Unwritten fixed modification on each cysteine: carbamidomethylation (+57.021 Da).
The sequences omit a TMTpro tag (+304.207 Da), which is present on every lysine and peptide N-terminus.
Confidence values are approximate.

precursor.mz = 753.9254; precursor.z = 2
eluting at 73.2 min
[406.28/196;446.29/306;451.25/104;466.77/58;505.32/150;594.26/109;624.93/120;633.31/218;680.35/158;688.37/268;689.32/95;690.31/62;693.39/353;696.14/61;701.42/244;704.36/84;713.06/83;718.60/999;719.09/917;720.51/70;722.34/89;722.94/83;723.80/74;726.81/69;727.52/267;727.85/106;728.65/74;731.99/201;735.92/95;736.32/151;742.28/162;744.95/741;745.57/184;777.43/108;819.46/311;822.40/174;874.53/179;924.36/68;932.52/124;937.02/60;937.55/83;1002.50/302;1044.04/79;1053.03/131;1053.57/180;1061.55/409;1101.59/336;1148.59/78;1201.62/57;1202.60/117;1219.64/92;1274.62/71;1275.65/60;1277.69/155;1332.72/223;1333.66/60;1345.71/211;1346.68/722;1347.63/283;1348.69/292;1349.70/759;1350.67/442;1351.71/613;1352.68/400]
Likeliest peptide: TVQGEIESALR
Chance of being right: 99%
Alternatives: none found
Mods: only the fixed ones
Chemical formula: C58[13C]7H112N16[15N]2O22
Calculated monoisotopic mass: 1505.8374 Da
Matched intensity: 30%
Backbone bonds with an ion: 9 of 10
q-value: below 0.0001
Protein: tRNA pseudouridine synthase A (truA, A0A291QDZ6)
Protein's organism: Streptomyces formicae
Observed mass: 1505.836 Da
Fragment assignments: 406.28 -> b1, 446.29 -> y4, 505.32 -> b2, 633.31 -> b3, 688.37 -> y6, 689.32 -> y6 isotope, 744.95 -> precursor-H2O++, 819.46 -> b5, 874.53 -> y8, 932.52 -> b6, 1002.50 -> y9, 1061.55 -> b7, 1101.59 -> y10, 1148.59 -> b8, 1201.62 -> b9-H2O, 1202.60 -> b9-NH3, 1219.64 -> b9, 1332.72 -> b10, 1333.66 -> b10 isotope

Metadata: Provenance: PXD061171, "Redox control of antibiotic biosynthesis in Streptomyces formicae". The sample was sourced from Streptomyces formicae. Experimental condition: material: whole-cell biomass; medium: SFM agar; time: 5 days growth. Enzyme used for proteolysis: trypsin. Instrument = Orbitrap Eclipse; fragmentation = CID. The fragment scans are low resolution (about ±0.5 m/z).